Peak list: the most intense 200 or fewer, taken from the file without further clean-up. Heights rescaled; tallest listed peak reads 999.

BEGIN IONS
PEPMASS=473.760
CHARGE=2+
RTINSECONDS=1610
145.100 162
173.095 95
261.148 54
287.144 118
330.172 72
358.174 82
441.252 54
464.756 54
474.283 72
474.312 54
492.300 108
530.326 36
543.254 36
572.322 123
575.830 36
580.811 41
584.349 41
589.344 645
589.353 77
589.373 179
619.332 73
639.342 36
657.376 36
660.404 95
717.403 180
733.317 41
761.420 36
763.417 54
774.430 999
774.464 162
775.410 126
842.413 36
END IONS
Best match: ATGGAPGIFR [near certain, 99%]
PTMs: none; Chemical formula: C42H67N13O12; Monoisotopic mass: 945.5032 Da; Cleavages seen: 5 of 9; Observed mass: 945.505 Da; Order not fixed by the main ion series: A1-T2, G7-R10
Interpreted peaks: 145.100 [a2] | 173.095 [b2] | 287.144 [b4] | 358.174 [b5] | 464.756 [parent-H2O(2+)] | 474.283 [y4-H2O] | 492.300 [y4] | 572.322 [y5-NH3] | 589.344 [y5] | 660.404 [y6] | 717.403 [y7] | 774.430 [y8]

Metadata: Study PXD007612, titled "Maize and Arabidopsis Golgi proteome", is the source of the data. Species listed for the study: Arabidopsis thaliana and Zea mays. The protein sample was treated with trypsin for digestion. Data were collected on TripleTOF 5600.